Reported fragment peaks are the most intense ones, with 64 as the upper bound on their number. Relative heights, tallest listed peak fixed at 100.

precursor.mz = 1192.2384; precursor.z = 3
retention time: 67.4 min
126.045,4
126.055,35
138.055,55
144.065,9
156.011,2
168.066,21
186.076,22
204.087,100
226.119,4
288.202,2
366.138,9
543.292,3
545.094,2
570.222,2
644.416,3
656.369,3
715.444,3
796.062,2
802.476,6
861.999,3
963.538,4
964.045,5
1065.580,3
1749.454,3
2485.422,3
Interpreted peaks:
  288.20 y2 +LR
  715.44 y7
  802.48 y8 +S
  862.00 y18 2+
  543.29 b5
  656.37 b6 +L
  138.06 HexNAc fragment
  144.07 HexNAc fragment
  168.07 HexNAc-2H2O
  186.08 HexNAc-H2O
  204.09 HexNAc
  366.14 HexHexNAc
  964.05 Y0 2+
  1065.58 Y1 2+
  226.12 PQ internal
Top hit: GFPQILGAAGNVSAGSVLLR carrying about 1648 Da of N-glycan of unsettled composition [good]

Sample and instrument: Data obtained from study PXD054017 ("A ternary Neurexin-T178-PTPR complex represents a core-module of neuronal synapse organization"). Species in the dataset: Mus musculus and Rattus norvegicus. Sample details: genotype: T178B knockdown (shRNA); treatment: affinity purification with anti-PTPRS; method: Q Exactive HF-X, HCD top25. The sample was digested using trypsin.